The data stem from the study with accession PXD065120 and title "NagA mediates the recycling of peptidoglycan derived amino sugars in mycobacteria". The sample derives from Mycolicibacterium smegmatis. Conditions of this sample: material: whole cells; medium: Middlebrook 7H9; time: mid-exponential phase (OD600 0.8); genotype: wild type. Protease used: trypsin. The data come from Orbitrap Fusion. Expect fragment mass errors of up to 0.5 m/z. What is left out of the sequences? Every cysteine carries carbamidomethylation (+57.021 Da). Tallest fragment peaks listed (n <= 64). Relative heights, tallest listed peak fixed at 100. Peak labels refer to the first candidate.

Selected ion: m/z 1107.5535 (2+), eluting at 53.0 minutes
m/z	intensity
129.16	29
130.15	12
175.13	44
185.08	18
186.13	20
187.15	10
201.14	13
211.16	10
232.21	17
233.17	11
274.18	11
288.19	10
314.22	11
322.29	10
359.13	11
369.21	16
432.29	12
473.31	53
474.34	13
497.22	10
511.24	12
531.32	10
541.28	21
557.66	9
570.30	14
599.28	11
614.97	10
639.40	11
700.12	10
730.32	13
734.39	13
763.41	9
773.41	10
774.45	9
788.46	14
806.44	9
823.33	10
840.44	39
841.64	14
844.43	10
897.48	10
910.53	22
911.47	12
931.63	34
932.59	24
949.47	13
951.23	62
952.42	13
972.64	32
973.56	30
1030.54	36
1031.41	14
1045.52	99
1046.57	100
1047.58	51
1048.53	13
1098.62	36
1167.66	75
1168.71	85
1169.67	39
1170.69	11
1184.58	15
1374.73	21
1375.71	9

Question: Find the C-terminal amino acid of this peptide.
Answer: Residue: arginine (R).

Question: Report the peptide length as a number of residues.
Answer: It has 21 residues.

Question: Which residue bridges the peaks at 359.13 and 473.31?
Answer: Observed difference: 114.18. Matching residue: asparagine (N). Residue mass: 114.04.

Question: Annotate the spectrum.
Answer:
y(1) +R 175.13
y(3) +LA 359.13
y(4) +N 473.31
y(7) +AAD 730.32
y(13) 1374.73
y(18)++ 951.23
b(2) +LA 185.08
b(3) +E 314.22
b(5) +AR 541.28
b(8) +PSD 840.44
b(8)-NH3 823.33
b(9)-NH3 910.53
y(5)-H2O or b(11)++ 570.30
prec-H2O++ 1098.62
y(4) 13C 474.34
b(8) 13C 841.64
b(9)-NH3 13C 911.47
y(13) 13C 1375.71

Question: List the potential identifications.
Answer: LAEARPSDSVLSEEAADNLAR (0.99)

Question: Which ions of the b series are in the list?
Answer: b2, b3, b5 and b8.

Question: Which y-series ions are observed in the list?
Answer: y1, y3, y4, y7, y13 and y18.

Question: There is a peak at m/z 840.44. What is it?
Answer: m/z 840.44 is labelled b(8), which refers to the first 8 residues (LAEARPSD), charge 1+.